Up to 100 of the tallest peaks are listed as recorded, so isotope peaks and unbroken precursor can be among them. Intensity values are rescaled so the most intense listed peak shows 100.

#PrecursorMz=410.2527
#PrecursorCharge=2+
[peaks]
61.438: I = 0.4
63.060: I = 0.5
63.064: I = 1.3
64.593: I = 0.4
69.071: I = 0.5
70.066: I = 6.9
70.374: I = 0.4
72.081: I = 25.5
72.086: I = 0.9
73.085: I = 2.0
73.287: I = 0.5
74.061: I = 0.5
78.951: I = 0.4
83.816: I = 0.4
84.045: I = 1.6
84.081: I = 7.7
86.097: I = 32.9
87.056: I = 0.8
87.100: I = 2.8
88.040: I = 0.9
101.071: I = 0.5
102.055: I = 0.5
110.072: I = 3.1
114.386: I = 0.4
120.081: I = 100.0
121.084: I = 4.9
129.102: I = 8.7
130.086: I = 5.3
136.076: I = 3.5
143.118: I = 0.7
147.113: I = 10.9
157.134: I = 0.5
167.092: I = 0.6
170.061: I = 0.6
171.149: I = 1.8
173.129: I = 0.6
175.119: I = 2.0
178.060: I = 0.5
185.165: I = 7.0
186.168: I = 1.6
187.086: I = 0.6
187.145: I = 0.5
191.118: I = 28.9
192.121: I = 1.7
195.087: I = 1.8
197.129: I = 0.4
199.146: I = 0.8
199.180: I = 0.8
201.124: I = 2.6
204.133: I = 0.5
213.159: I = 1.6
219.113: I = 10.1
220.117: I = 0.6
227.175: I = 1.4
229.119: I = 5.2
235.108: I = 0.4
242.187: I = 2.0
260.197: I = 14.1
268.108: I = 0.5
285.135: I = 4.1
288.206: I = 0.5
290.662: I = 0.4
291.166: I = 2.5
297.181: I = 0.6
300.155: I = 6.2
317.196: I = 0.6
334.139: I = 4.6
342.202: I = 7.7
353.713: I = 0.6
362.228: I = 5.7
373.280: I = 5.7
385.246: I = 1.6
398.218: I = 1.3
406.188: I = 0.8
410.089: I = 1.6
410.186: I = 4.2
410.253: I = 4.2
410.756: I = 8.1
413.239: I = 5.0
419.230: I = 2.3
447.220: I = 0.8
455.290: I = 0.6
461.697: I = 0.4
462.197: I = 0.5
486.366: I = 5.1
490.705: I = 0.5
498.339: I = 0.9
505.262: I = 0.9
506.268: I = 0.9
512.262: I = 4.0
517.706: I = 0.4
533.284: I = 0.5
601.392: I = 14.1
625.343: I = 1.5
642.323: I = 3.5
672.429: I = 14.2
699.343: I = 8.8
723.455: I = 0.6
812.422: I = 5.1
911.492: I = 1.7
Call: FADIILK
Chance of being right: 0.50
Competing matches: FADLLLK (0.50)
The sequence fits with Ile and with Leu.
Observed mass: 818.491 Da
Interpreted peaks, assuming the first: 84.081 [imm K-NH3], 86.097 [imm L/I], 87.100 [imm L/I M+1], 88.040 [imm D], 120.081 [imm F], 121.084 [imm F M+1], 129.102 [y1-H2O], 130.086 [y1-NH3], 147.113 [y1], 191.118 [a2], 192.121 [a2 M+1], 199.180 [int II-CO], 201.124 [int DI-CO], 219.113 [b2], 220.117 [b2 M+1], 227.175 [int II], 229.119 [int DI], 242.187 [y2-H2O], 260.197 [y2], 300.155 [int ADI], 334.139 [b3], 342.202 [int DII], 373.280 [y3], 410.253 [prec^2], 413.239 [int ADII], 419.230 [a4], 447.220 [b4], 455.290 [int DIIL], 486.366 [y4], 601.392 [y5], 672.429 [y6]

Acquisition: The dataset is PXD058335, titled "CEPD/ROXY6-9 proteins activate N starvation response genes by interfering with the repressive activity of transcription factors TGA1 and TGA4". The sample material stems from Arabidopsis thaliana. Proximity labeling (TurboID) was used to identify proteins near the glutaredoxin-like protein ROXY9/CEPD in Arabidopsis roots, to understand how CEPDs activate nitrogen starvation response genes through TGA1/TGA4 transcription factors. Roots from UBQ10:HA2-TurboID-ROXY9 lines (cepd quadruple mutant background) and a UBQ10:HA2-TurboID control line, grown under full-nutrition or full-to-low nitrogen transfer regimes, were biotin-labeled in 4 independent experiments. Experimental condition: strain: Col-0; material: root; treatment: biotin 150 µM, 1 h; extract: streptavidin pull-down of biotinylated proteins. The digest was prepared with trypsin. Spectrometer: Q Exactive HF. Peaks come from MaxQuant's processed lists, in which most multiply charged fragments are given as 1+.